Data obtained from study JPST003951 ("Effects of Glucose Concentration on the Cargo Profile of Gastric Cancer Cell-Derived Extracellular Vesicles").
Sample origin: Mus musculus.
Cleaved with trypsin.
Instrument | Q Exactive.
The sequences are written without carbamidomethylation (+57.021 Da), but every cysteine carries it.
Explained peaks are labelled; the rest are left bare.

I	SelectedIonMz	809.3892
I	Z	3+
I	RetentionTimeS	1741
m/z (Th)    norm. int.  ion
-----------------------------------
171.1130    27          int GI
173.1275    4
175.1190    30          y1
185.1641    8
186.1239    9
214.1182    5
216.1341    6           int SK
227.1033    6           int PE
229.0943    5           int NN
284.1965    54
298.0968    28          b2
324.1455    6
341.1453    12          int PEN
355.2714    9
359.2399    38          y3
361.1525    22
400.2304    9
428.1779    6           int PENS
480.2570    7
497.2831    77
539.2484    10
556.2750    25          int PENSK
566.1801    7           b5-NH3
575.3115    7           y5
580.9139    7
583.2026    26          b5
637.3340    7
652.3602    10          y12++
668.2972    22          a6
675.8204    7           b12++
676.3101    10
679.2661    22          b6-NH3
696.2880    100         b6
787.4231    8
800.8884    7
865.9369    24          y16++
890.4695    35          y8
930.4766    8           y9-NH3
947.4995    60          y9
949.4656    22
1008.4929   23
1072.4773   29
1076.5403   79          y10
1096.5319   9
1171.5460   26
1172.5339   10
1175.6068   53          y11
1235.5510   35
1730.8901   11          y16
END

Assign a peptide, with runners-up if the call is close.
1. HCNNGIPENSKVEGPAFTDAIR | 0.99

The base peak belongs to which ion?
m/z 696.2880 is labelled b6, which refers to the first 6 residues (HCNNGI), charge 1+.